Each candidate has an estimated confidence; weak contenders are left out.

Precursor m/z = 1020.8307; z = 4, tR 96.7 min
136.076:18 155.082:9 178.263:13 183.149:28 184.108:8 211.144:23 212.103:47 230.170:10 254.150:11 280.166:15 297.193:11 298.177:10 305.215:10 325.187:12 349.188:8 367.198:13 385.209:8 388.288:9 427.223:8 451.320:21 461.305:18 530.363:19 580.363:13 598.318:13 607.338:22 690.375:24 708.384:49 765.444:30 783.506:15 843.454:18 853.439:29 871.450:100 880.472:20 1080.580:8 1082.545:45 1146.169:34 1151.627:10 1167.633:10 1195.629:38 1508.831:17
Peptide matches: {"[TMTpro]-SSGATYPNIPLSSPLPGVPK[TMTpro]PIFATVDGQEK[TMTpro]": "90%"}
Error: +4.2 ppm
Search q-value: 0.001
Protein: Mitochondrial-processing peptidase subunit alpha (Pmpca, Q9DC61)
Position in protein: 33-63
Taxon: Mus musculus
Specificity: one end was not made by the enzyme
Assigned peaks: 451.320 [y1], 580.363 [y2], 765.444 [y4], 880.472 [y5], 1080.580 [y7], 1151.627 [y8], 1508.831 [y11], 1146.169 [y16^2+], 607.338 [b4], 708.384 [b5], 871.450 [b6], 1082.545 [b8], 1195.629 [b9], 690.375 [b5-H2O], 853.439 [b6-H2O], 843.454 [a6], 1167.633 [a9], 155.082 [int PG], 183.149 [int IP-CO], 184.108 [int PN-CO], 211.144 [int IP], 212.103 [int PN], 254.150 [int PGV], 280.166 [int PLS-H2O], 298.177 [int PLS], 325.187 [int PNI], 385.209 [int PLSS], 530.363 [int PK[TMTpro]], 783.506 [int PGVPK[TMTpro]], 136.076 [immonium Y], 305.215 [intact tag]

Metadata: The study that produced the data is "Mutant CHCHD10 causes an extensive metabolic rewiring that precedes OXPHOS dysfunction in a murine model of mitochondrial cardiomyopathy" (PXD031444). The sample was prepared from Mus musculus. Sample conditions: material: heart. Protease used: trypsin. Mass spectrometer: Orbitrap Fusion Lumos. Fragmentation method: HCD.